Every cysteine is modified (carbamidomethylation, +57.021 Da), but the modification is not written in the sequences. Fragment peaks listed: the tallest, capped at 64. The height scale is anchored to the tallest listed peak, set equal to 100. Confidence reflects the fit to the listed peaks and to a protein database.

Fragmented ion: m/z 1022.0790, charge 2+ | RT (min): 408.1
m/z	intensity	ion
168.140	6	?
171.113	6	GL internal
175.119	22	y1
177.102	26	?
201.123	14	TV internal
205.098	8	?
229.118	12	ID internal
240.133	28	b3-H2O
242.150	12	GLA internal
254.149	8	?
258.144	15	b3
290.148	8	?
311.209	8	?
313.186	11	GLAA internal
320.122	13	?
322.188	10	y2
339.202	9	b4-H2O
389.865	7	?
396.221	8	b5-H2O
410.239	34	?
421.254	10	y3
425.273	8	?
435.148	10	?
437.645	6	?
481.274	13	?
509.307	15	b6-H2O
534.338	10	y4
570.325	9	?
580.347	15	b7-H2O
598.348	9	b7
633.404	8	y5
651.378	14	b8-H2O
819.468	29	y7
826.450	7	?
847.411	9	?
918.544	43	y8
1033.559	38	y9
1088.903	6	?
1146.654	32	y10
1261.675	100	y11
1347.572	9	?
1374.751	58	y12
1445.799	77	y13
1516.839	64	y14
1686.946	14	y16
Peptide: VGTVGLAAIDLDVGEVLVFR
ID confidence: high
Chemical formula: C93H155N23O28; Intensity explained: 78%; Bonds covered: 15 of 19; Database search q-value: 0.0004; Precursor neutral mass: 2042.143 Da

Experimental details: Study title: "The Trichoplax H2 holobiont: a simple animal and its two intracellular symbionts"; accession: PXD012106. Sample organism: Trichoplax sp. H2. Recorded for this sample: material: whole animals. Digestion was done with trypsin. MS2 spectra: HCD, acquired on Q Exactive.